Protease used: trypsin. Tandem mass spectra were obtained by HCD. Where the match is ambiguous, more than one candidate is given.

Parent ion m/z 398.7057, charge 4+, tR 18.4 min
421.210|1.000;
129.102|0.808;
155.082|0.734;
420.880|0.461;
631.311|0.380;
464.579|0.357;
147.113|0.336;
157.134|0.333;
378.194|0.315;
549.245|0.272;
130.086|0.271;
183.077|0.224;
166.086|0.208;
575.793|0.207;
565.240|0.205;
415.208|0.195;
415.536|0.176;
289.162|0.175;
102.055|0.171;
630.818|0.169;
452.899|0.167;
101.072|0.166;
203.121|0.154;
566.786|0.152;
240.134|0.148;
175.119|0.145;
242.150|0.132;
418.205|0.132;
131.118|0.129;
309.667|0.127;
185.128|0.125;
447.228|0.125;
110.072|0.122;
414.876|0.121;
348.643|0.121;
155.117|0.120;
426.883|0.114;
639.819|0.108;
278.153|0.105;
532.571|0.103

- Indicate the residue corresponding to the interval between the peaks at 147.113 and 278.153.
  The peaks are 131.040 apart, matching methionine (M) with residue mass 131.040.

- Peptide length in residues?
  Length: 13 residues.

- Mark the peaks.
  147.113 -> y_1 +K, 278.153 -> y_2 +M, 447.228 -> y_7++, 575.793 -> y_9++ +EK, 639.819 -> y_10++ +Q, 426.883 -> y_10+++, 464.579 -> y_11+++ +L, 129.102 -> y_1-H2O, 130.086 -> y_1-NH3, 309.667 -> y_5-NH3++, 566.786 -> y_9-H2O++, 630.818 -> y_10-H2O++, 631.311 -> y_10-NH3++, 183.077 -> b_2-H2O, 102.055 -> a_1, 101.072 -> imm(Q)

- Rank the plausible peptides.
  EALQEKEEQKTMK
How sure: 0.99

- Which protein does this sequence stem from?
  Splicing factor 3B subunit 2 (SF3B2, Q13435), residues 538 to 550.

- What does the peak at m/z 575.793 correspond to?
  m/z 575.793 is labelled y_9++, which refers to the last 9 residues (EKEEQKTMK), charge 2+.

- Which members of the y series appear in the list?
  y1, y2, y7, y9, y10 and y11.